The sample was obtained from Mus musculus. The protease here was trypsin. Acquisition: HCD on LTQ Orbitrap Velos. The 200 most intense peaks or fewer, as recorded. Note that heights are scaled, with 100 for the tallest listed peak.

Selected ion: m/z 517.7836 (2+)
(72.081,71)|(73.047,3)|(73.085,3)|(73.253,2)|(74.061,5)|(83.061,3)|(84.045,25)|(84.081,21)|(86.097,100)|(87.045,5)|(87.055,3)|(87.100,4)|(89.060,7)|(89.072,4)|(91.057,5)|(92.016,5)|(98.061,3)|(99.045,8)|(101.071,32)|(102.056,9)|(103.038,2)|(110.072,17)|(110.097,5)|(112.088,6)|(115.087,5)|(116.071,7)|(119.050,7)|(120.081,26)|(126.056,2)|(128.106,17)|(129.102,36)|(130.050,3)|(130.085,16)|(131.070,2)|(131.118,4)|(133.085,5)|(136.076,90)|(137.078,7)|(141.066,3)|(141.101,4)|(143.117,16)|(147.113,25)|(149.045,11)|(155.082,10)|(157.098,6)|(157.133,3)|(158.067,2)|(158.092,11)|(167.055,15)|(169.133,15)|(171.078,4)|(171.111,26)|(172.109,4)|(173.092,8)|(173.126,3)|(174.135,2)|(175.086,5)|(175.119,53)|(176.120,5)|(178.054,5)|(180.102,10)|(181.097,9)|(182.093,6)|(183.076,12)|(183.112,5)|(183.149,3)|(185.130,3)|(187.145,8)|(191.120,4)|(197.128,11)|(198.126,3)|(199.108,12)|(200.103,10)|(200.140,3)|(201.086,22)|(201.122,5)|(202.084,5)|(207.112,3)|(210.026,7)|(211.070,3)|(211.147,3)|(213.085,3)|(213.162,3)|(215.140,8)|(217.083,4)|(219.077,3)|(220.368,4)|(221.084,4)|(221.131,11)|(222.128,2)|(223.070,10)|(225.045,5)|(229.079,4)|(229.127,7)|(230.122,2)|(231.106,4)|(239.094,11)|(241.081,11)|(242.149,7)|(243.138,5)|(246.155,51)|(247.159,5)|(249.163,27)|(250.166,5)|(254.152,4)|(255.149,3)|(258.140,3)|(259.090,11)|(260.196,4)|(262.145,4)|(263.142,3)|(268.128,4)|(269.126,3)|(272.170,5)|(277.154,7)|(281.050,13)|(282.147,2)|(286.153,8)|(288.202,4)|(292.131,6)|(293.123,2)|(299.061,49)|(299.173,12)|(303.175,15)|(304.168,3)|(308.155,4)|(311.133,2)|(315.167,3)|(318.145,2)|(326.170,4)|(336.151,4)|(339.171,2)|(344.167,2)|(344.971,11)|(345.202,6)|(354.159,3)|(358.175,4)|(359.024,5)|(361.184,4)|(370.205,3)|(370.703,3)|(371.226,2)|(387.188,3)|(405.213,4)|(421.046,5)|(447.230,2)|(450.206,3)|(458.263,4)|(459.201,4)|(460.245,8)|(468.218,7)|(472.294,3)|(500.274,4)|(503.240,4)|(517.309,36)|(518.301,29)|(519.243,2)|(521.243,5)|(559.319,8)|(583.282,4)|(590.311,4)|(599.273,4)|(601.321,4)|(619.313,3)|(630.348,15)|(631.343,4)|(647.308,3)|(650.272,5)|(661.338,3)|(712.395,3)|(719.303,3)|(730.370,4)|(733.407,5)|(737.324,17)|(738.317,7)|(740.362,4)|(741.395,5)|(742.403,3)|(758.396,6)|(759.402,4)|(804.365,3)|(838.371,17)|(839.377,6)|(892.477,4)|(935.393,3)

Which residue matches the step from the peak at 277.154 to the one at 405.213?
The residue mass of glutamine (Q) is 128.059, which matches the gap of 128.059.

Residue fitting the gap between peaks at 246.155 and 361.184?
Peak-to-peak difference 115.029; matches aspartate (D), residue mass 115.027.

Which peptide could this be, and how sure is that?
#1 LYQAVVDAR (very high)

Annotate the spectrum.
72.081 -> Imm-V, 73.085 -> Imm-V isotope, 84.045 -> Imm-Q-NH3, 86.097 -> Imm-L/I, 87.100 -> Imm-L/I isotope, 101.071 -> Imm-Q, 112.088 -> Imm-R-NH3, 136.076 -> Imm-Y, 137.078 -> Imm-Y isotope, 158.092 -> y1-NH3, 175.119 -> y1, 176.120 -> y1 isotope, 229.127 -> y2-NH3, 246.155 -> y2, 247.159 -> y2 isotope, 249.163 -> a2, 250.166 -> a2 isotope, 277.154 -> b2, 299.173 -> internal QAV, 344.167 -> y3-NH3, 361.184 -> y3, 370.703 -> y7-H2O++, 387.188 -> b3-H2O, 405.213 -> b3, 460.245 -> y4, 559.319 -> y5, 630.348 -> y6, 631.343 -> y6 isotope, 741.395 -> y7-NH3, 742.403 -> y7-NH3 isotope, 758.396 -> y7, 759.402 -> y7 isotope

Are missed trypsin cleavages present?
No site was missed.